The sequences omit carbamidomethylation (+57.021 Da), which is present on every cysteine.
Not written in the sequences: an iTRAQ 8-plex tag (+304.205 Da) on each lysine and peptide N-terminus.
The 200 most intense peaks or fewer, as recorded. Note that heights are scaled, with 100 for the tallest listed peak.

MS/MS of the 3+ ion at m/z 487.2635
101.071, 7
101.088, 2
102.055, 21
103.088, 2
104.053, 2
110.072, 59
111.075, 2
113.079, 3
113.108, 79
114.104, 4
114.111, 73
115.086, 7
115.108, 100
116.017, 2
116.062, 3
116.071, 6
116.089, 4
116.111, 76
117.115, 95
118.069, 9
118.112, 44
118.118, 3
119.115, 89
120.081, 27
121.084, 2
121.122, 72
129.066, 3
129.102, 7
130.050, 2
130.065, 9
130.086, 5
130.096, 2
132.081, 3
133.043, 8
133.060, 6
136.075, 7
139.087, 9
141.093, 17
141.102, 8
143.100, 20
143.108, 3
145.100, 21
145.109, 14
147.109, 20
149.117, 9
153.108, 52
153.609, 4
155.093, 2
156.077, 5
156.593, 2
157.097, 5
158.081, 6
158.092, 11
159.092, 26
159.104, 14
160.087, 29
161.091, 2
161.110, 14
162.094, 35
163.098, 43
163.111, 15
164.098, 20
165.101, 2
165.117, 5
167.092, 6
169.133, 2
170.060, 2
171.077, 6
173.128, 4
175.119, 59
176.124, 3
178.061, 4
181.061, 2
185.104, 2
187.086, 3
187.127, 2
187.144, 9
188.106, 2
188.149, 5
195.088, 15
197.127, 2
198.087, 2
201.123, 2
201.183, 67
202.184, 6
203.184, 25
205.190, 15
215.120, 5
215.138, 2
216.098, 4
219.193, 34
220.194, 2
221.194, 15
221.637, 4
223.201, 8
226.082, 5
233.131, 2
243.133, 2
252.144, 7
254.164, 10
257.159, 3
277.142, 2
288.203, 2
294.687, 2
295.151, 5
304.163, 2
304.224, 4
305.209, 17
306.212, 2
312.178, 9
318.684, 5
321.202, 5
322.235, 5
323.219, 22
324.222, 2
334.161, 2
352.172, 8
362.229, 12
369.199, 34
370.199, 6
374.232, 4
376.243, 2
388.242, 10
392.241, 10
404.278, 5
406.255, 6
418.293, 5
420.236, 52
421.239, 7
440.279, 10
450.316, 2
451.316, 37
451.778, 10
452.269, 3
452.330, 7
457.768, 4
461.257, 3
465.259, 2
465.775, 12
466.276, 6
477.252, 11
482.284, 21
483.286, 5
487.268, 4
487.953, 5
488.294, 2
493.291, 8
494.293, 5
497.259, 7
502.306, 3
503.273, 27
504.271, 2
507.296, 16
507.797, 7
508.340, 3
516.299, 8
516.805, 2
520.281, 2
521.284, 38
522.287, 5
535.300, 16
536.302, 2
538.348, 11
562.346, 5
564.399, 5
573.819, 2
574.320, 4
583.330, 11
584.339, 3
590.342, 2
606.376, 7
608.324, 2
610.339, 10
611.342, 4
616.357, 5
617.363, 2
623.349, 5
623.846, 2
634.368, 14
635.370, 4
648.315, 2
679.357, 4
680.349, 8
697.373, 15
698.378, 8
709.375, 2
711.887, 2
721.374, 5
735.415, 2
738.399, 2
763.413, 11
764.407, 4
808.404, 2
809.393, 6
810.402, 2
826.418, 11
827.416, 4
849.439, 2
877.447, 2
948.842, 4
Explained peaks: y1 +R at 175.119, y2 +H at 312.178, y2++ at 156.593, y3 +G at 369.199, y3++ at 185.104, y4 +I at 482.284, y5 +T at 583.330, y6 +N at 697.373, y7 +E at 826.418, b1 +D at 420.236, b2 +T at 521.284, b3 +L at 634.368, b4 +E at 763.413, b5 +N at 877.447, y1-NH3 at 158.092, y2-NH3 at 295.151, y3-NH3 at 352.172, y4-NH3 at 465.259, y4-NH3++ at 233.131, y6-H2O at 679.357, y6-NH3 at 680.349, y7-H2O at 808.404, y7-NH3 at 809.393, b2-H2O at 503.273, b3-H2O at 616.357, a1 at 392.241, a2 at 493.291, a3 at 606.376, a4 at 735.415, precursor+++ at 487.268, immonium E at 102.055, immonium H at 110.072, reporter ion at 113.108, reporter ion at 114.104, reporter ion at 114.111, reporter ion at 115.108, reporter ion at 116.111, reporter ion at 117.115, reporter ion at 118.112, reporter ion at 118.118, reporter ion at 119.115, reporter ion at 121.122, immonium H iso1 at 111.075, y1 iso1 at 176.124, y3 iso1 at 370.199, b1 iso1 at 421.239, y4 iso1 at 483.286, a2 iso1 at 494.293, b2 iso1 at 522.287, y5 iso1 at 584.339, b3-H2O iso1 at 617.363, b3 iso1 at 635.370, y6 iso1 at 698.378, y7-NH3 iso1 at 810.402, y7 iso1 at 827.416
Putative peptide: DTLENTIGHR
How sure: 99%
PTMs: only the fixed ones | Formula: C54[13C]7H102N19[15N]O21 | Error: -3.2 ppm | Intensity explained: 50% | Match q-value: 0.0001 | Protein: Enoyl-CoA delta isomerase 1, mitochondrial (ECI1, P42126) | Taxon: Homo sapiens | Neutral mass: 1458.769 Da
Probable second peptide in the scan: TEWQLNAHR, 3+, precursor 486.93. Ions: y4 at 497.259, b2 at 535.300, y5 at 610.339, y6 at 738.399, b4 at 849.439

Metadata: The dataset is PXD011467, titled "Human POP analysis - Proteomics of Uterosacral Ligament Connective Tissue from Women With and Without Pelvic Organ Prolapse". Sample from Homo sapiens. Tissue ground in liquid nitrogen, extracted in SDS/DTT/Tris buffer at 95 °C with sonication, tryptic digestion, iTRAQ labelling, LC-MS/MS on a Q Exactive. The sample: material: uterosacral ligament connective tissue. Enzymatic digestion was performed using trypsin. Mass spectrometer used: Q Exactive.